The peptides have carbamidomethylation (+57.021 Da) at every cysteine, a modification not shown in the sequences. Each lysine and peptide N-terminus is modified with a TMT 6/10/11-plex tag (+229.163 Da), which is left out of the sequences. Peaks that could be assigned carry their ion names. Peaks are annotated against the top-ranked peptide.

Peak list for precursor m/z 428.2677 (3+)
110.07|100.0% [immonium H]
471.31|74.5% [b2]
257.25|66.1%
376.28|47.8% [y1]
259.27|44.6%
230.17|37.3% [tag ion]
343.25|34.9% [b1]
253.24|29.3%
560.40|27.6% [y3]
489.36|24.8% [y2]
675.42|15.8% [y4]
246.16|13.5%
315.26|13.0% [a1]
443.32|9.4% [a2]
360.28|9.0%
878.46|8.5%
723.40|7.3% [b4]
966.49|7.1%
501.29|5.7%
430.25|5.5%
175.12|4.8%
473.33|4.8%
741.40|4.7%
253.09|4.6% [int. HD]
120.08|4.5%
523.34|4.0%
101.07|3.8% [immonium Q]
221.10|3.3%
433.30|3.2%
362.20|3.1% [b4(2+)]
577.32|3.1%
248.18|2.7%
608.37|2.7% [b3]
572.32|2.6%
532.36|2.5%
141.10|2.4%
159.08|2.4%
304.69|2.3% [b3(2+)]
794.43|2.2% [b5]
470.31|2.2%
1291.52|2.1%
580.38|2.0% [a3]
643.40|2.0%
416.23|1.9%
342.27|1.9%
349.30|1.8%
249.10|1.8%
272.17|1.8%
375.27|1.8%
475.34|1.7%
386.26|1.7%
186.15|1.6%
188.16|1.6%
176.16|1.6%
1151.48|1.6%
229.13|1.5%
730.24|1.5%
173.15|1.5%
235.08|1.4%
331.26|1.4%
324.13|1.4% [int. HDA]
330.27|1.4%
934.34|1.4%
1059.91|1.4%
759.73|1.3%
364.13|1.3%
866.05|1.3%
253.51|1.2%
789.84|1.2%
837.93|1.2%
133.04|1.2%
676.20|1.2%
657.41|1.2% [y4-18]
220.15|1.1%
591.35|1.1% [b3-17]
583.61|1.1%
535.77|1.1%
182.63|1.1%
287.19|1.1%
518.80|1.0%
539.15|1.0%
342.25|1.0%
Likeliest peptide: IQHDALK
Certainty: 0.99
Molecular formula: C52[13C]8H101N13[15N]2O15; Calculated monoisotopic mass: 1281.7811 Da; Intensity explained: 59%; Bonds covered: 6 of 6; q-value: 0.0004; Organism: Mytilus galloprovincialis; Residues whose order the peaks leave open: none

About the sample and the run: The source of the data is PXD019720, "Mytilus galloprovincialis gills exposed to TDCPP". Sample: Mytilus galloprovincialis. Sample conditions: run type: fraction series; material: gills; mixed conditions: control, solvent control (acetone) and TDCPP 10 µg/L at 7 and 28 days; extract: high pH reversed-phase peptide fraction; fraction: fraction 5. Enzymatic digestion was performed using trypsin. What were the spectra measured on? LTQ Orbitrap Elite.